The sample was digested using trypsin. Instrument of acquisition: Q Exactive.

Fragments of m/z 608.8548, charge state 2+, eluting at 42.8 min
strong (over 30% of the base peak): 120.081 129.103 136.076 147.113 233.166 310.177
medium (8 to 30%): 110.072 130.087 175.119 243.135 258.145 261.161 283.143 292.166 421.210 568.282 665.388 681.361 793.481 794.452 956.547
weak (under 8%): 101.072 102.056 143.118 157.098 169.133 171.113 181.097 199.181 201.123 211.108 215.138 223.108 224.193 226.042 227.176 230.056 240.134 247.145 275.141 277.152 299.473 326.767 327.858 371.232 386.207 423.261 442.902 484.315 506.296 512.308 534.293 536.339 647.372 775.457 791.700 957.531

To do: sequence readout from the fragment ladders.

Neutral precursor mass: 1215.695 Da, from m/z 608.8548 at charge 2+.

In the y series, reading runs from the C-terminus and begins at water plus a proton (19.018):
y1 147.113: +128.095 = K
y2 310.177: +163.064 = Y
y3 423.261: +113.084 = L/I
y5 665.388: +242.127 = perhaps E + L/I, or K + N (order unknown)
y6 793.481: +128.093 = K
y7 956.547: +163.066 = Y
From the last y ion to the intact peptide (MH+): 260.16 = perhaps F + L/I (order unknown)

b series, read from the N-terminus, beginning at a proton (1.007):
b2 261.161: +260.154 = perhaps F + L/I (order unknown)
b ion 681.361: +420.200 = a stretch of undetermined residues
b ion 794.452: +113.091 = L/I
End of the b ladder to MH+ - H2O: 404.24 = a stretch of undetermined residues

Across the two ladders, b 681.361 to the complement of y 665.388: 129.04 = E

From these steps alone: [260.154]YKELLYK. L = Leu or Ile.

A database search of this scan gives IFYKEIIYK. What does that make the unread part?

IF accounts for the 260.154 gap (calc. 260.152).
Whole peptide: calculated 1215.690 Da, measured 1215.695.

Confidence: very strong
Identified fragments: 102.06 Imm-E, 120.08 Imm-F, 129.10 y1-H2O, 130.09 y1-NH3, 136.08 Imm-Y, 147.11 y1, 199.18 int. II-CO, 215.14 int. EI-CO, 227.18 int. II, 233.17 a2, 240.13 int. KE-H2O, 243.14 int. EI, 258.15 int. KE, 261.16 b2, 292.17 y2-H2O, 310.18 y2, 371.23 int. KEI, 421.21 int. YKE, 423.26 y3, 484.32 int. KEII, 534.29 int. YKEI, 568.28 int. FYKE, 647.37 y5-H2O, 665.39 y5, 681.36 b5, 793.48 y6, 794.45 b6, 956.55 y7